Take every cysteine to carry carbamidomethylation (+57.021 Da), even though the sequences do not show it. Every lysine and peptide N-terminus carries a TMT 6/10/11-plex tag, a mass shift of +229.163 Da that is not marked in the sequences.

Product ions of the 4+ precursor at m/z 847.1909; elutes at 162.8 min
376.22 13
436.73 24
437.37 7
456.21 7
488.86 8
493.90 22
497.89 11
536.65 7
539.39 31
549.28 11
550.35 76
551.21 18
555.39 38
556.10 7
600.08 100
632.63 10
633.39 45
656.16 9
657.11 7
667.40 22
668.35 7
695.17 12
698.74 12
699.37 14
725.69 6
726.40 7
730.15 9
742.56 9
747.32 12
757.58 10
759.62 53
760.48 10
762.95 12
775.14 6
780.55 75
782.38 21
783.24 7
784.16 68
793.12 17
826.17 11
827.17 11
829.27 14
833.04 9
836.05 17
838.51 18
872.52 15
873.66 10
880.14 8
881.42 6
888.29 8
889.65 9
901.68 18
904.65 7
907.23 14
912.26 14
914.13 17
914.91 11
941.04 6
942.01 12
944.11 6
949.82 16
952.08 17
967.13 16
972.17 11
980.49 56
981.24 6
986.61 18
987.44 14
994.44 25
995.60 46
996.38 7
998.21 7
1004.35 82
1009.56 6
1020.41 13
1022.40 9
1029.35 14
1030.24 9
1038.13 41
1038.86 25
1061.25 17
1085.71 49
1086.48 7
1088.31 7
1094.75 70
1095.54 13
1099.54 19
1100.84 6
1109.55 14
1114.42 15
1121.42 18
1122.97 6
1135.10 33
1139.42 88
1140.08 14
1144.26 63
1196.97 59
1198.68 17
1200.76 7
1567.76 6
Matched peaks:
ion	m/z
b9 2+	600.08
b18 2+	1139.42
y10 2+	780.55
y16 2+	1094.75
b13-H2O 2+	784.16
y17 2+	1144.26
b19 2+	1196.97
y14 2+	980.49
b5	759.62
b16 2+	995.60
y8 2+	633.39
y15 2+	1038.13
y7 2+	555.39
y2	539.39
y6	994.44
y3	667.40
y4	782.38
b8	1099.54
y12 2+	901.68
b7	986.61
b9	1198.68
b17 2+	1061.25
b15 2+ or y21 3+	914.13
y13 2+	952.08
b13 2+	793.12
b6	872.52
y7	1109.55
b7 isotope	987.44
y1	376.22
b3	549.28
y6 2+	497.89
b5 isotope	760.48
b6 isotope	873.66
b12 2+	742.56
y16 3+	730.15
y3 isotope	668.35
y4 isotope	783.24
y18 2+	1200.76
b13-NH3	1567.76
Putative IDs: {"GFDPLLNLVLDGTIEYMRDPDDQYK": 0.99}
Chemical formula: C147[13C]8H239N33[15N]2O47S
Share of listed intensity explained: 58%
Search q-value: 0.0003
Source protein: U6 snRNA-associated Sm-like protein LSm7 (LSM7, Q9UK45)
Protein positions: 39-63
Measured neutral mass: 3384.734 Da
Order not shown by the fragments: G1-D3, P4-L5, I14-E15, P20-D21

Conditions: Sampled organism(s): Homo sapiens. Recorded for this sample: fraction: 18. Enzyme used for proteolysis: trypsin. Data were collected with CID fragmentation on Orbitrap Fusion Lumos. Fragments were measured at unit resolution, so match them within 0.5 m/z.